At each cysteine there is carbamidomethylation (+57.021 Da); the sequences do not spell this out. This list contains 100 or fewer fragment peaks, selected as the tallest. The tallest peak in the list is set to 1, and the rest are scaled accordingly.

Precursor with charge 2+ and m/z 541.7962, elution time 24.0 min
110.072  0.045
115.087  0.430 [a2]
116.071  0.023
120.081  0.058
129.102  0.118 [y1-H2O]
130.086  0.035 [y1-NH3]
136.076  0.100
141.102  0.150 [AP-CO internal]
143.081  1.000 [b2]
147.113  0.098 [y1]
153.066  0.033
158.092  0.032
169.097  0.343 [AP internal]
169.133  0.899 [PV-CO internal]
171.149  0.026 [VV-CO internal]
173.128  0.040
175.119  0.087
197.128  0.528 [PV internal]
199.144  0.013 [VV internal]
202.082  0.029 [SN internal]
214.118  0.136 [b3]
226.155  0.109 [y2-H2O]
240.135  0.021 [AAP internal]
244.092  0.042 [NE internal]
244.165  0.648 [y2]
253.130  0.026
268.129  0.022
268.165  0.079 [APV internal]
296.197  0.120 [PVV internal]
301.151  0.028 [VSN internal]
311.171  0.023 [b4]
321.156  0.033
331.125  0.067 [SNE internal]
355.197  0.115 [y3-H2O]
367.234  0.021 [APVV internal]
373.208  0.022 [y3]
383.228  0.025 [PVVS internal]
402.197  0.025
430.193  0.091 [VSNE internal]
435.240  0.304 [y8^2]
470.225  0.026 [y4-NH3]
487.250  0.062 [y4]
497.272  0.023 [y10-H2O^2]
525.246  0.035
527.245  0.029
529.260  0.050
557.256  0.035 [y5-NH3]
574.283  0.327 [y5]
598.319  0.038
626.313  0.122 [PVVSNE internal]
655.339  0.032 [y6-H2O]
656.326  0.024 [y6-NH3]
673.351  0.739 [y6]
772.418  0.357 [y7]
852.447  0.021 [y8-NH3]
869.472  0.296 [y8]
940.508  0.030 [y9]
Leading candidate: AAAPVVSNEPK, probability 99%
Modified residues: none; Formula: C47H79N13O16; Monoisotopic mass: 1081.5768 Da; Matched intensity: 92%; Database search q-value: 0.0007; Neutral mass: 1081.578 Da

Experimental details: Source organism: Synechococcus elongatus PCC 7942 = FACHB-805. Recorded for this sample: strain: PCC 7942; material: isolated thylakoid membranes; genotype: wild type; medium: BG11; treatment: growth light (40 µmol photons m-2 s-1); time: 14 days. Digestion enzyme: trypsin. The measurements were made on Q Exactive.